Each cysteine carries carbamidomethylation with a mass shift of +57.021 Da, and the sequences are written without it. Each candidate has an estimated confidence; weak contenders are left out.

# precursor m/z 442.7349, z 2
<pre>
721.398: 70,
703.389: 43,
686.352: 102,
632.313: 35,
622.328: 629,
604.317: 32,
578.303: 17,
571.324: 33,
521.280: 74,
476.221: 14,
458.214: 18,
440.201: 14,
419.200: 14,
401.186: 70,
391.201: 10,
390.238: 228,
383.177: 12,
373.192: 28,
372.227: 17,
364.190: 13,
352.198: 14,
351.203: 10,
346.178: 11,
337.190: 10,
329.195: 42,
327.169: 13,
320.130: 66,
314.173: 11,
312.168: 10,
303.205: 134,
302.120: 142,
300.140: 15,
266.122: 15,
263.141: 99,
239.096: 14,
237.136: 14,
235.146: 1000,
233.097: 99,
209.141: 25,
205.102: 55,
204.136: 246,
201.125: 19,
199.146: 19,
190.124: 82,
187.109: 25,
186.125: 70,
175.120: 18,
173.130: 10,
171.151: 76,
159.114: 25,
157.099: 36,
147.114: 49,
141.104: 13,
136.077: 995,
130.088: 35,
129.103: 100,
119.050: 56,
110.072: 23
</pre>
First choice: YVTMSVGK (high, 99%)
Mods: none
Formula: C39H65N9O12S
Calculated monoisotopic mass: 883.4473 Da
Intensity explained: 84%
Neutral mass: 883.455 Da
Order not shown by the fragments: none
Explained peaks: 129.103 (y1-H2O); 130.088 (y1-NH3); 136.077 (immonium Y); 147.114 (y1); 157.099 (internal-VG); 173.130 (internal-VT-CO); 186.125 (y2-H2O); 187.109 (y2-NH3); 201.125 (internal-VT); 204.136 (y2); 205.102 (internal-TM-CO); 233.097 (internal-TM); 235.146 (a2); 263.141 (b2); 302.120 (internal-TMS-H2O); 303.205 (y3); 320.130 (internal-TMS); 346.178 (b3-H2O); 352.198 (y7-H2O^2); 364.190 (b3); 372.227 (y4-H2O); 390.238 (y4); 419.200 (internal-VTMS); 521.280 (y5); 604.317 (y6-H2O); 622.328 (y6); 703.389 (y7-H2O); 721.398 (y7)

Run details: Species sampled: Homo sapiens. The method of fragmentation was HCD.